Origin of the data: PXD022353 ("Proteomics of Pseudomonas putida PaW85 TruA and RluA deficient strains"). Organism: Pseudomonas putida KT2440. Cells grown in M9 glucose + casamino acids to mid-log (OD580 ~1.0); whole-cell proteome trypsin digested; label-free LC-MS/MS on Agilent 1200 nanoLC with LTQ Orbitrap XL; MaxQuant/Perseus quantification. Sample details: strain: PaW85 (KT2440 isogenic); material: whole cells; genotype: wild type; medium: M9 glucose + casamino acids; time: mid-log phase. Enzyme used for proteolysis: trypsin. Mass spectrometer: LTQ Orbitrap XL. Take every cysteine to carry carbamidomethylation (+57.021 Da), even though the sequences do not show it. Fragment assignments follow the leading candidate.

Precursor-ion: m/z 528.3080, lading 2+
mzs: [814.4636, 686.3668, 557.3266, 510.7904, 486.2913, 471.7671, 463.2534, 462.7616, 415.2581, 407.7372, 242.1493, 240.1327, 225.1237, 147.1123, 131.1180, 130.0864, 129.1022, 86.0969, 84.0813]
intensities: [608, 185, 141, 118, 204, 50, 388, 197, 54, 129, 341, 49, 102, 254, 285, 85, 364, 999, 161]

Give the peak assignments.
86.0969 -> immonium L/I; 814.4636 -> y7; 463.2534 -> y8-NH3²⁺; 129.1022 -> y1-H2O; 242.1493 -> b2; 147.1123 -> y1; 486.2913 -> y4; 462.7616 -> y8-H2O²⁺; 686.3668 -> y6; 84.0813 -> immonium K-NH3; 557.3266 -> y5; 407.7372 -> y7²⁺; 225.1237 -> b2-NH3; 130.0864 -> y1-NH3; 471.7671 -> y8²⁺

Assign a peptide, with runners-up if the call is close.
IQKEAPLEK (prob. 0.99)

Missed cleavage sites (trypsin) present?
1 missed: after K3.

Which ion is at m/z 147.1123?
m/z 147.1123 = y1; the last residue (K), charge 1+.